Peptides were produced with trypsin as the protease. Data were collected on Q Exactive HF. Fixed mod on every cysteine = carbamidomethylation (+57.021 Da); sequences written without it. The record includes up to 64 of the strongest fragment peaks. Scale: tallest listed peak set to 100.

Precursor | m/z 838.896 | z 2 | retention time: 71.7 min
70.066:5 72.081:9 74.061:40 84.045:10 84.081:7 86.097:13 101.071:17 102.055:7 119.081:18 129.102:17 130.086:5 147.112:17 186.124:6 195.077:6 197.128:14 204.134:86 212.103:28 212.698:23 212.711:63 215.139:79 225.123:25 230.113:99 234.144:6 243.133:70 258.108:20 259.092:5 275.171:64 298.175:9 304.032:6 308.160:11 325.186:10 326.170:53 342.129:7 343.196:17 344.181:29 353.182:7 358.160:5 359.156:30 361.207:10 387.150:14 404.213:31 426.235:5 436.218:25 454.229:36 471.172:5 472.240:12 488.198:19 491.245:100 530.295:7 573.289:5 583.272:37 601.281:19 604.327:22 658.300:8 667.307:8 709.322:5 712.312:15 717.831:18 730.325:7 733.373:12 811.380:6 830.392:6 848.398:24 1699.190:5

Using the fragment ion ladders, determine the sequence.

Neutral mass 1675.777 Da (precursor m/z 838.896, 2+).

y series from the C-terminal end, starting value H2O + H+ (19.018):
y1 147.112: +128.094 = K
y2 204.134: +57.022 = G
y3 275.171: +71.037 = A
y4 404.213: +129.042 = E
y5 491.245: +87.032 = S
y6 604.327: +113.082 = L/I
y7 733.373: +129.046 = E
y8 848.398: +115.025 = D
Spacing between the final y ion and MH+: 828.39 = an unresolved gap

b series | from N-terminus | start H+ (1.007):
b2 243.133: +242.126 = tentatively E + L/I, or K + N, order unknown
b3 344.181: +101.048 = T
b4 472.240: +128.059 = Q
b5 601.281: +129.041 = E
b6 730.325: +129.044 = E

The complement of y 848.398 lies 99.07 from b 730.325: V

Combined: <gap 242.126>TQEEVDELSEAGK. These steps give only the mass of each gap. Read L as L or I.

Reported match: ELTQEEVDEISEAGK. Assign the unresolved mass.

242.126: EL, 242.127 by calculation
Peptide mass: 1675.779 Da (calculated).

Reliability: 0.99
Assigned peaks: 72.081 is imm V, 74.061 is imm T, 84.045 is imm E-18, 84.081 is imm K-17, 86.097 is imm L/I, 101.071 is imm Q, 102.055 is a1, 129.102 is y1-18, 130.086 is y1-17, 147.112 is y1, 186.124 is y2-18, 204.134 is y2, 212.103 is internal TQ-18, 215.139 is a2, 225.123 is b2-18, 230.113 is internal TQ, 243.133 is b2, 258.108 is internal QE, 259.092 is internal EE, 275.171 is y3, 325.186 is internal LTQ-18, 326.170 is b3-18, 343.196 is internal LTQ, 344.181 is b3, 358.160 is internal EEV, 359.156 is internal TQE, 387.150 is internal QEE, 404.213 is y4, 454.229 is b4-18, 472.240 is b4, 488.198 is internal TQEE, 491.245 is y5, 573.289 is a5, 583.272 is b5-18, 601.281 is b5, 604.327 is y6, 658.300 is y12-18^2, 667.307 is y12^2, 709.322 is y13-17^2, 712.312 is b6-18, 717.831 is y13^2, 730.325 is b6, 733.373 is y7, 811.380 is b7-18, 848.398 is y8